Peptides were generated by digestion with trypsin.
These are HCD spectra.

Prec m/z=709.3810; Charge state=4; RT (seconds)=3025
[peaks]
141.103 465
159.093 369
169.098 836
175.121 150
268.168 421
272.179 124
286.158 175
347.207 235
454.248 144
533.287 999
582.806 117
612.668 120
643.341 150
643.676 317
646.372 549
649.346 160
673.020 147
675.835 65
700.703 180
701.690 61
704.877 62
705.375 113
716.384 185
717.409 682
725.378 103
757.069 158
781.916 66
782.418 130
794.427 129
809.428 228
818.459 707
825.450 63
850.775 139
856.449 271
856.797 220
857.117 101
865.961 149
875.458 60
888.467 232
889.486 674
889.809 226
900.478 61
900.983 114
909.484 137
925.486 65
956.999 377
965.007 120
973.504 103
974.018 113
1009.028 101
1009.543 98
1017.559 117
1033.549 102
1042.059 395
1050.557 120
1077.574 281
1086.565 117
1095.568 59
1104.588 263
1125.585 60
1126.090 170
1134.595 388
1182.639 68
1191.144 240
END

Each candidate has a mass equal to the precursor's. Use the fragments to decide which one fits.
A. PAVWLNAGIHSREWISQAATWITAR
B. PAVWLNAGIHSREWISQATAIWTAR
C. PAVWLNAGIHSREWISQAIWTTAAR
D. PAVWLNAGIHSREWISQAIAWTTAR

Option: B; peptide: PAVWLNAGIHSREWISQATAIWTAR.

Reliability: very strong
What each peak is:
| m/z | ion |
|---|---|
| 141.103 | a2 |
| 159.093 | imm W |
| 169.098 | b2 |
| 175.121 | y1 |
| 268.168 | b3 |
| 286.158 | internal VW |
| 347.207 | y3 |
| 454.248 | b4 |
| 533.287 | y4 |
| 643.341 | b12-NH3^2+ |
| 646.372 | y5 |
| 649.346 | b17^3+ |
| 673.020 | b18^3+ |
| 704.877 | p-H2O^4+ |
| 716.384 | b13^2+ |
| 717.409 | y6 |
| 794.427 | y21^3+ |
| 809.428 | b8 |
| 818.459 | y7 |
| 856.449 | y22^3+ |
| 865.961 | b15^2+ |
| 888.467 | y15^2+ |
| 889.486 | y8 |
| 900.478 | b16-H2O^2+ |
| 900.983 | b16-H2O^2+ M+1 |
| 909.484 | b16^2+ |
| 956.999 | y16^2+ |
| 965.007 | b17-NH3^2+ |
| 973.504 | b17^2+ |
| 1009.028 | b18^2+ |
| 1017.559 | y9 |
| 1033.549 | y18-NH3^2+ |
| 1042.059 | y18^2+ |
| 1050.557 | b19-H2O^2+ |
| 1077.574 | y19^2+ |
| 1086.565 | y10-H2O |
| 1104.588 | y10 |
| 1125.585 | y20-H2O^2+ |
| 1126.090 | y20-NH3^2+ |
| 1134.595 | y20^2+ |
| 1191.144 | y21^2+ |